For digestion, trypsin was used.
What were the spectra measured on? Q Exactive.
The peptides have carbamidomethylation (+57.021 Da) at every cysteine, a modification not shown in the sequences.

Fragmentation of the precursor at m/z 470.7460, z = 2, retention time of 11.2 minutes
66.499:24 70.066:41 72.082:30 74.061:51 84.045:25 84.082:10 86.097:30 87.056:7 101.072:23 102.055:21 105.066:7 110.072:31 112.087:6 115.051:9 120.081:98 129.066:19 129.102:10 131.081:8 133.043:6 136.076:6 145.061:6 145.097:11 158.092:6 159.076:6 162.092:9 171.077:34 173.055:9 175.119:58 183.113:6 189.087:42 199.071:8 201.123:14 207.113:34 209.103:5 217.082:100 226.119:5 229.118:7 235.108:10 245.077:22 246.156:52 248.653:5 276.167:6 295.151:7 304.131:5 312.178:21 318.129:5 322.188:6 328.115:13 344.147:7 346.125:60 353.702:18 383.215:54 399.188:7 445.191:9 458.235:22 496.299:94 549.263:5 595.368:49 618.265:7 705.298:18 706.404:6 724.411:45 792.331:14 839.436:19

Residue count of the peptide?
It contains 8 residues.

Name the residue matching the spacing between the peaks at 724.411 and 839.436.
They sit 115.025 apart, and that matches aspartate (D) (residue mass 115.027).

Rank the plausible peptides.
TDEVLAHR 99%

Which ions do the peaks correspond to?
72.08 Imm-V; 74.06 a1; 84.05 Imm-E-18; 86.10 Imm-L/I; 102.06 Imm-E; 110.07 Imm-H; 112.09 Imm-R-17; 158.09 y1-17; 175.12 y1; 189.09 a2; 199.07 b2-18; 201.12 int(EV-28); 209.10 int(AH); 217.08 b2; 229.12 int(EV); 245.08 int(DE); 248.65 y4(2+); 295.15 y2-17; 312.18 y2; 318.13 a3; 322.19 int(LAH); 328.12 b3-18; 344.15 int(DEV); 346.13 b3; 353.70 y6-18(2+); 383.22 y3; 445.19 b4; 496.30 y4; 595.37 y5; 706.40 y6-18; 724.41 y6; 839.44 y7